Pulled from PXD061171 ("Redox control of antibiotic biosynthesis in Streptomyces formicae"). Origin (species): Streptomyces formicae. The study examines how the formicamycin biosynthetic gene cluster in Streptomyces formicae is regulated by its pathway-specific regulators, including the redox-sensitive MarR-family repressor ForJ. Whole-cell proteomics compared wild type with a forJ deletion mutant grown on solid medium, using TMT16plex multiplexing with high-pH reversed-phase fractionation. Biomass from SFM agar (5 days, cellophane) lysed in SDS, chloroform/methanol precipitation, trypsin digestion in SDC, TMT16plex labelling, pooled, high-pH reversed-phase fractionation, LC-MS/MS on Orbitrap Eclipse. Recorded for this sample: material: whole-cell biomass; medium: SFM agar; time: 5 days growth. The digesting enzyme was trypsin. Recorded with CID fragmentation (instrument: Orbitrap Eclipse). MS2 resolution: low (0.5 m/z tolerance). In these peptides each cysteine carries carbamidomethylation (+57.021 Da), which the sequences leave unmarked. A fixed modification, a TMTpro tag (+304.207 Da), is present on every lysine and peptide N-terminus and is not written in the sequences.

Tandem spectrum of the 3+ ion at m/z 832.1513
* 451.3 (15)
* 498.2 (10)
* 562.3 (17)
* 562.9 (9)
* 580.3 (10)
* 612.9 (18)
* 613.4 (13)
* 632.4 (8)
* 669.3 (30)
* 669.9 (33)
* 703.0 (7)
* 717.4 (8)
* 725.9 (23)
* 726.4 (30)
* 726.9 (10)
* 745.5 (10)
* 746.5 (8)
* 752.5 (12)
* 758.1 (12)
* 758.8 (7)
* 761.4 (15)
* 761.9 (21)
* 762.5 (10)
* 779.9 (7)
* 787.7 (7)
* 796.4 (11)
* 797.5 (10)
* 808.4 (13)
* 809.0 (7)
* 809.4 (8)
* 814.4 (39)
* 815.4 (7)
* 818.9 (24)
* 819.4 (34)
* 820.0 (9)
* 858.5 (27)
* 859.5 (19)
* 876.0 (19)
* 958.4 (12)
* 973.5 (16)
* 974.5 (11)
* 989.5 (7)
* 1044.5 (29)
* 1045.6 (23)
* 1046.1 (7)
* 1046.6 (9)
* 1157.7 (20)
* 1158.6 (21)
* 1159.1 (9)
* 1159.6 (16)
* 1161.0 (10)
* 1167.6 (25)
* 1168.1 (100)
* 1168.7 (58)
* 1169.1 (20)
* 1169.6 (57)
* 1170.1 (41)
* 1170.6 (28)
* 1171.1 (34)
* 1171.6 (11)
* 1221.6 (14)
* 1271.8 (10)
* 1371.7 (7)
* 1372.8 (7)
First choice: KQEETLLADILNLTER
Estimated confidence: 99%
Theoretical neutral mass: 2493.4299 Da | Precursor mass error: +0.9 ppm | Intensity explained: 31% | Cleavages seen: 11 of 15 | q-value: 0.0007 | Observed mass: 2493.432 Da
Assignments:
- y5, 632.4
- y6, 745.5
- y7, 858.5
- y8, 973.5
- y9, 1044.5
- y10, 1157.7
- y12, 1371.7
- b4(2+), 562.3
- b5(2+), 612.9
- b6(2+), 669.9
- b7(2+), 726.4
- b8(2+), 761.9
- b9(2+), 819.4
- b10(2+), 876.0
- b12(2+), 989.5
- b13(2+), 1046.1
- b15(2+), 1161.0
- b8-18(2+), 752.5
- y7 M+1, 859.5
- y8 M+1, 974.5
- y12 M+1, 1372.8